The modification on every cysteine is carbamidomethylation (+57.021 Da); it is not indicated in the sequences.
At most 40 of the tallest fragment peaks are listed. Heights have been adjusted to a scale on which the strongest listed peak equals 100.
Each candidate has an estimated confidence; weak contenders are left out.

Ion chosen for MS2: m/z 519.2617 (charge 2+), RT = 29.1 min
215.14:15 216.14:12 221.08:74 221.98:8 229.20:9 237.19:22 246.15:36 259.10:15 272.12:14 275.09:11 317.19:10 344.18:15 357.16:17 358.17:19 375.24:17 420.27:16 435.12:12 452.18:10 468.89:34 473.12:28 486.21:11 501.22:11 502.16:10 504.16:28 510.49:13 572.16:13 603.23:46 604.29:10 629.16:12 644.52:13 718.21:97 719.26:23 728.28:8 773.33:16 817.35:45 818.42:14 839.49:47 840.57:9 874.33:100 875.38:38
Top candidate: YGVDVEEVK
Match probability: 0.99
Formula: C46H72N10O17
Monoisotopic mass: 1036.5077 Da
Matched intensity: 59%
Taxon: Bacillus subtilis
Precursor neutral mass: 1036.509 Da
Order taken from the database: V8-K9
Peak annotations: b(2) = 221.08 | y(2) = 246.15 | y(3)-H2O = 357.16 | y(3) = 375.24 | b(4) = 435.12 | y(4)-H2O = 486.21 | y(4) = 504.16 | y(5) = 603.23 | y(5) M+1 = 604.29 | y(6) = 718.21 | y(6) M+1 = 719.26 | y(7) = 817.35 | y(7) M+1 = 818.42 | y(8) = 874.33 | y(8) M+1 = 875.38

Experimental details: Sampled organism(s): Bacillus subtilis subsp. subtilis NCIB 3610 = ATCC 6051 = DSM 10. Sample details: strain: NCIB 3610; material: pellicle biofilm cells; time: 32 h. Digestion protease: trypsin. The fragmentation method was HCD. Fragment masses are of low resolution, good to about 0.5 m/z.